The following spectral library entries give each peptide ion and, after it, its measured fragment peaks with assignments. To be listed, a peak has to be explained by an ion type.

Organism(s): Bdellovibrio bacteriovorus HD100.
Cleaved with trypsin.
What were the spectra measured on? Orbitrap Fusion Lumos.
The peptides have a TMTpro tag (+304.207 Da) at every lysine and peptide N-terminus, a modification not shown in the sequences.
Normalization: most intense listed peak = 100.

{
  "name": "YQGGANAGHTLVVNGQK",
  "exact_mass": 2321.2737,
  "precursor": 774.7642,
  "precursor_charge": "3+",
  "peaks": [
  {"mz": 110.0710, "int": 27, "label": "Imm-H"},
  {"mz": 215.1383, "int": 2, "label": "internal-TL"},
  {"mz": 221.1028, "int": 2, "label": "internal-HT-H2O"},
  {"mz": 239.1135, "int": 4, "label": "internal-HT"},
  {"mz": 278.1247, "int": 1, "label": "internal-GHT-H2O"},
  {"mz": 296.1347, "int": 3, "label": "internal-GHT"},
  {"mz": 305.2137, "int": 8, "label": "whole tag"},
  {"mz": 314.2075, "int": 1, "label": "internal-TLV"},
  {"mz": 352.1977, "int": 2, "label": "internal-HTL"},
  {"mz": 367.1719, "int": 1, "label": "internal-AGHT"},
  {"mz": 440.2814, "int": 4, "label": "a1"},
  {"mz": 451.2624, "int": 2, "label": "internal-HTLV"},
  {"mz": 451.3190, "int": 28, "label": "y1"},
  {"mz": 468.2761, "int": 12, "label": "b1"},
  {"mz": 562.3500, "int": 3, "label": "y2-NH3"},
  {"mz": 579.3774, "int": 7, "label": "y2"},
  {"mz": 580.7908, "int": 67, "label": "b9^2"},
  {"mz": 596.3354, "int": 10, "label": "b2"},
  {"mz": 622.3091, "int": 77, "label": "b10-H2O^2"},
  {"mz": 631.3147, "int": 100, "label": "b10^2"},
  {"mz": 636.3989, "int": 39, "label": "y3"},
  {"mz": 678.8508, "int": 55, "label": "b11-H2O^2"},
  {"mz": 687.8562, "int": 41, "label": "b11^2"},
  {"mz": 733.4167, "int": 9, "label": "y4-NH3"},
  {"mz": 737.3904, "int": 30, "label": "b12^2"},
  {"mz": 750.4409, "int": 56, "label": "y4"},
  {"mz": 768.7616, "int": 11, "label": "p-H2O^3"},
  {"mz": 781.4152, "int": 12, "label": "b5"},
  {"mz": 832.4860, "int": 6, "label": "y5-NH3"},
  {"mz": 843.9489, "int": 4, "label": "b14^2"},
  {"mz": 849.5095, "int": 51, "label": "y5"},
  {"mz": 895.4557, "int": 18, "label": "b6"},
  {"mz": 919.0018, "int": 2, "label": "y16-H2O^2"},
  {"mz": 919.4914, "int": 2, "label": "y16-NH3^2"},
  {"mz": 928.0114, "int": 2, "label": "y16^2"},
  {"mz": 931.5540, "int": 5, "label": "y6-NH3"},
  {"mz": 938.5007, "int": 3, "label": "a7"},
  {"mz": 948.5776, "int": 30, "label": "y6"},
  {"mz": 966.4942, "int": 21, "label": "b7"},
  {"mz": 1006.4910, "int": 5, "label": "b8-NH3"},
  {"mz": 1023.5153, "int": 58, "label": "b8"},
  {"mz": 1061.6608, "int": 14, "label": "y7"},
  {"mz": 1132.5846, "int": 3, "label": "a9"},
  {"mz": 1145.6885, "int": 3, "label": "y8-NH3"},
  {"mz": 1160.5764, "int": 4, "label": "b9"},
  {"mz": 1162.7089, "int": 12, "label": "y8"},
  {"mz": 1299.7678, "int": 2, "label": "y9"},
  {"mz": 1374.7079, "int": 4, "label": "b11"},
  {"mz": 1473.7848, "int": 3, "label": "b12"},
  {"mz": 1572.8455, "int": 1, "label": "b13"}
]
}
Est. probability: 0.99

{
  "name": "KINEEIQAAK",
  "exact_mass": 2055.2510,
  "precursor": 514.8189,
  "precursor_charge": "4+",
  "peaks": [
  {"mz": 369.2619, "int": 15, "label": "b1^2"},
  {"mz": 425.8032, "int": 17, "label": "b2^2"},
  {"mz": 451.3197, "int": 38, "label": "y1"},
  {"mz": 482.8235, "int": 17, "label": "b3^2"},
  {"mz": 522.3574, "int": 23, "label": "y2"},
  {"mz": 547.3463, "int": 36, "label": "b4^2"},
  {"mz": 593.3944, "int": 15, "label": "y3"},
  {"mz": 611.8673, "int": 100, "label": "b5^2"},
  {"mz": 704.4254, "int": 8, "label": "y4-NH3"},
  {"mz": 721.4495, "int": 5, "label": "y4"},
  {"mz": 732.4385, "int": 6, "label": "b7^2"}
]
}
Est. probability: 0.99